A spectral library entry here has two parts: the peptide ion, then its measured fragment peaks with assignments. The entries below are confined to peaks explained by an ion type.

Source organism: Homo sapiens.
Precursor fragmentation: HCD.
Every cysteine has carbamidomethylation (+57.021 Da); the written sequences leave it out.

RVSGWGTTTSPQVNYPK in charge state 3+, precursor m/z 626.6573
```
ion 1015.496: 62 "b10-H2O+"
ion 946.470: 62 "b9+"
ion 932.485: 256 "y8+"
ion 928.464: 151 "b9-H2O+"
ion 845.451: 999 "y7+"
ion 827.416: 129 "b8-H2O+"
ion 748.401: 193 "y6+"
ion 744.379: 320 "b7+"
ion 731.374: 73 "y6-NH3+"
ion 726.369: 182 "b7-H2O+"
ion 716.383: 114 "a7+"
ion 643.331: 361 "b6+"
ion 620.340: 194 "y5+"
ion 602.292: 165 "int(PQVNY)"
ion 586.310: 209 "b5+"
ion 521.272: 158 "y4+"
ion 508.252: 93 "b10-H2O++"
ion 464.737: 116 "b9-H2O++"
ion 439.231: 78 "int(PQVN)"
ion 423.230: 425 "y7++"
ion 414.212: 122 "b8-H2O++"
ion 407.230: 70 "y3+"
ion 372.694: 81 "b7++"
ion 363.688: 71 "b7-H2O++"
ion 325.188: 77 "int(PQV)"
ion 244.166: 310 "y2+"
ion 226.119: 160 "int(PQ)"
ion 185.092: 181 "int(SP)"
ion 167.082: 92 "int(SP-H2O)"
ion 157.097: 74 "int(SP-CO)"
ion 147.113: 140 "y1+"
ion 136.076: 288 "imm. Y"
ion 130.086: 87 "y1-NH3+"
ion 129.102: 137 "y1-H2O+"
```
Chance of being right: 0.99

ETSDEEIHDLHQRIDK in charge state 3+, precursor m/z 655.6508
```
ion 1024.552: 265 "y8+"
ion 918.436: 155 "y15++"
ion 867.921: 999 "y14++"
ion 859.417: 157 "y14-NH3++"
ion 824.396: 380 "y13++"
ion 796.438: 122 "y6+"
ion 767.390: 540 "y12++ iso1"
ion 766.892: 425 "y12++"
ion 758.372: 132 "y12-NH3++"
ion 757.884: 457 "y12-H2O++"
ion 702.367: 529 "y11++"
ion 659.378: 172 "y5+"
ion 649.981: 582 "precursor-NH3+++"
ion 649.640: 422 "precursor-H2O+++"
ion 637.846: 377 "y10++"
ion 581.313: 639 "y9++"
ion 512.779: 357 "y8++"
ion 455.264: 400 "y7++"
ion 415.144: 164 "b4-H2O+"
ion 253.094: 131 "int(HD)"
ion 245.076: 194 "int(DE)"
ion 231.098: 153 "b2+"
ion 217.082: 437 "int(DE-CO)"
ion 213.087: 455 "b2-H2O+"
ion 203.102: 389 "a2+"
ion 189.087: 384 "int(TS)"
ion 147.113: 994 "y1+"
ion 130.087: 461 "y1-NH3+"
ion 129.103: 762 "y1-H2O+"
ion 110.072: 821 "imm. H"
ion 102.055: 326 "a1+"
```
Chance of being right: 0.99

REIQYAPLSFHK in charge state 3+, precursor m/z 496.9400
```
ion 799.445: 25 "y7+"
ion 761.395: 178 "b6+"
ion 733.400: 172 "a6+"
ion 728.410: 736 "y6+"
ion 710.399: 96 "y6-H2O+"
ion 690.356: 723 "b5+"
ion 673.329: 20 "b5-NH3+"
ion 662.359: 273 "a5+"
ion 631.355: 84 "y5+"
ion 582.303: 118 "int(PLSFH)"
ion 527.294: 999 "b4+"
ion 518.273: 175 "y4+"
ion 500.262: 24 "y4-H2O+"
ion 499.297: 72 "a4+"
ion 431.240: 57 "y3+"
ion 400.230: 19 "y7++"
ion 399.237: 161 "b3+"
ion 372.166: 36 "int(SFH)"
ion 371.240: 18 "a3+"
ion 364.708: 165 "y6++"
ion 355.703: 38 "y6-H2O++"
ion 298.176: 32 "int(PLS)"
ion 286.149: 24 "b2+"
ion 285.135: 67 "int(FH)"
ion 284.171: 187 "y2+"
ion 266.161: 67 "y2-H2O+"
ion 264.149: 98 "b4++"
ion 211.144: 38 "int(PL)"
ion 183.149: 66 "int(PL-CO)"
ion 147.113: 36 "y1+"
ion 136.076: 679 "imm. Y"
ion 130.086: 24 "y1-NH3+"
ion 129.102: 88 "y1-H2O+"
ion 120.081: 73 "imm. F"
ion 110.072: 125 "imm. H"
```
Chance of being right: 0.90

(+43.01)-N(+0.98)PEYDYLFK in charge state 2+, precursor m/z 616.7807
```
ion 977.466: 481 "y7+"
ion 959.454: 145 "y7-H2O+"
ion 848.422: 631 "y6+"
ion 685.358: 930 "y5+"
ion 663.227: 118 "b5+"
ion 646.201: 285 "b5-NH3+"
ion 571.207: 53 "int(EYDY)"
ion 570.331: 499 "y4+"
ion 555.248: 68 "int(YDYL)"
ion 548.200: 48 "b4+"
ion 531.176: 89 "b4-NH3+"
ion 442.166: 159 "int(YDY)"
ion 408.143: 58 "int(EYD)"
ion 407.267: 320 "y3+"
ion 392.183: 227 "int(DYL)"
ion 390.130: 55 "int(EYD-H2O)"
ion 385.137: 302 "b3+"
ion 368.110: 287 "b3-NH3+"
ion 367.127: 75 "b3-H2O+"
ion 357.143: 74 "a3+"
ion 294.182: 999 "y2+"
ion 279.098: 218 "int(YD)"
ion 277.156: 80 "y2-NH3+"
ion 276.172: 142 "y2-H2O+"
ion 256.094: 798 "b2+"
ion 251.103: 102 "int(YD-CO)"
ion 239.068: 44 "b2-NH3+"
ion 238.083: 144 "b2-H2O+"
ion 228.099: 537 "a2+"
ion 147.113: 469 "y1+"
ion 136.076: 433 "imm. Y"
ion 130.087: 270 "y1-NH3+"
ion 129.103: 328 "y1-H2O+"
ion 120.081: 204 "imm. F"
```
Chance of being right: 0.99

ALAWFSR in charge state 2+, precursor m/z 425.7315
```
ion 779.418: 17 "y6+"
ion 666.335: 999 "y5+"
ion 649.312: 20 "y5-NH3+"
ion 648.327: 11 "y5-H2O+"
ion 595.298: 421 "y4+"
ion 578.270: 13 "y4-NH3+"
ion 442.244: 12 "b4+"
ion 414.250: 15 "a4+"
ion 409.219: 373 "y3+"
ion 405.190: 11 "int(AWF)"
ion 392.192: 37 "y3-NH3+"
ion 391.208: 13 "y3-H2O+"
ion 262.151: 85 "y2+"
ion 258.124: 114 "int(AW)"
ion 256.165: 75 "b3+"
ion 245.124: 22 "y2-NH3+"
ion 235.108: 12 "int(FS)"
ion 230.129: 54 "int(AW-CO)"
ion 185.128: 403 "b2+"
ion 175.119: 72 "y1+"
ion 159.092: 75 "imm. W"
ion 158.092: 13 "y1-NH3+"
ion 157.133: 757 "a2+"
ion 120.081: 29 "imm. F"
```
Chance of being right: 0.99

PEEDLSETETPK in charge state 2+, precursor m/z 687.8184
```
ion 1277.573: 444 "y11+"
ion 1259.561: 73 "y11-H2O+"
ion 1148.534: 824 "y10+"
ion 1131.465: 65 "b10+"
ion 1130.522: 141 "y10-H2O+"
ion 1113.462: 49 "b10-H2O+"
ion 1019.489: 434 "y9+"
ion 904.463: 243 "y8+"
ion 883.369: 53 "b8-H2O+"
ion 791.378: 468 "y7+"
ion 704.345: 197 "y6+"
ion 678.812: 503 "precursor-H2O++"
ion 584.257: 156 "b5+"
ion 575.303: 84 "y5+"
ion 556.263: 80 "a5+"
ion 471.173: 419 "b4+"
ion 356.146: 356 "b3+"
ion 345.214: 170 "y3+"
ion 244.166: 671 "y2+"
ion 229.119: 55 "int(DL)"
ion 227.103: 999 "b2+"
ion 226.155: 58 "y2-H2O+"
ion 217.082: 183 "int(SE)"
ion 201.124: 162 "int(LS)"
ion 199.108: 730 "a2+"
ion 147.113: 51 "y1+"
ion 102.056: 60 "imm. E"
```
Chance of being right: 0.99